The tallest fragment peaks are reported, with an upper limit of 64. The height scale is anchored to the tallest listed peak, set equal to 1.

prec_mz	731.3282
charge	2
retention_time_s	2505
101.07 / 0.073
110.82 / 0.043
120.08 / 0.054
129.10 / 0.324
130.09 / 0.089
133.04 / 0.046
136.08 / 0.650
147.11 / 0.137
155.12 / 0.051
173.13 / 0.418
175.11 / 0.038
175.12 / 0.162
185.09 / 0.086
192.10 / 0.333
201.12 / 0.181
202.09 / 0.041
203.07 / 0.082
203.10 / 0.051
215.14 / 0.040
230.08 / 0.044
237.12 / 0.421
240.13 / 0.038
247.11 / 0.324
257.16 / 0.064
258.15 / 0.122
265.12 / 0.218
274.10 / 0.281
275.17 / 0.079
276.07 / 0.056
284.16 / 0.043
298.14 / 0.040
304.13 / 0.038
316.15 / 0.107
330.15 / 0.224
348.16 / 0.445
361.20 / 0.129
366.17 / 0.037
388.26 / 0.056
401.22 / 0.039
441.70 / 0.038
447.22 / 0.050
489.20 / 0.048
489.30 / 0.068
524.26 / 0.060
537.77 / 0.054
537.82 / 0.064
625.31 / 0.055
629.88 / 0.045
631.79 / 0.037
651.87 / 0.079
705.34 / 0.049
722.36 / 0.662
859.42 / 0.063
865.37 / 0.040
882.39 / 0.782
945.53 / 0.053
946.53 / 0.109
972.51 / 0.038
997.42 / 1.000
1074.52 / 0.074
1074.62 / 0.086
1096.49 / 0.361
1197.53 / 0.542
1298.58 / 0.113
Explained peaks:
997.42  y7
882.39  y6
722.36  y5
136.08  imm(Y)
1197.53  y9
348.16  b3-H2O
237.12  a2
173.13  int(TV-CO)
1096.49  y8
247.11  b2-H2O
265.12  b2
201.12  int(TV)
175.12  y1
361.20  y2
1298.58  y10
316.15  int(TVD)
185.09  int(TT-H2O)
524.26  y3
276.07  int(DC[Carbamidomethyl])
625.31  y4
203.10  int(TT)
447.22  b4-H2O
705.34  y5-NH3
133.04  imm(C(cam))
298.14  int(TVD-H2O)
865.37  y6-NH3
175.11  int(TT-CO)
441.70  y6²⁺
366.17  b3
Peptide matches:
1. YTTVDC[Carbamidomethyl]PTYWR (prob. 99%)
Calculated mass: 1460.6395 Da; Share of listed intensity explained: 70%; Bonds covered: 10 of 10; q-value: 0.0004; Protein: Uncharacterized protein LOC116303434 isoform X1 (LOC116303434, A0A6P8IP60); Stretches of unproven order: none
Likely interfering peptide: SDALKDDIITLQK, 2+, precursor 730.40. Ions: y1 147.11, b2 203.07, b3 274.10, y2 275.17, y3 388.26, y4 489.30, y8 945.53

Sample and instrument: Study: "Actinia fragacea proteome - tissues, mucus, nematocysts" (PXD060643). The biological material was derived from Actinia fragacea. Recorded for this sample: extract: SDT buffer protein extract, trypsin digest. Proteins were proteolysed with trypsin. Instrument: Q Exactive HF (fragmentation by HCD).